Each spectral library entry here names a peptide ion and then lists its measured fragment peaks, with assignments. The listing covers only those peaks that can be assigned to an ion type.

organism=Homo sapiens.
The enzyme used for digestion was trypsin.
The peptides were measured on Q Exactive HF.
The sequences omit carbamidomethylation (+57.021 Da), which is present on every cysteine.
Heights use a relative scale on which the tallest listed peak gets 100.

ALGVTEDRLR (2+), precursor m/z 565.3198
157.1336 100 a2
175.1190 49 y1
185.1284 42 b2
242.1496 59 b3
258.1451 8 int(GVT)
288.2027 19 y2
444.3009 25 y3
473.2589 39 y8++
529.8009 23 y9++
556.3129 16 prec-H2O++
771.4055 22 y6-H2O
772.3970 44 y6-NH3
789.4150 22 y6
928.4828 54 y8-NH3
945.5120 16 y8
How sure: 99%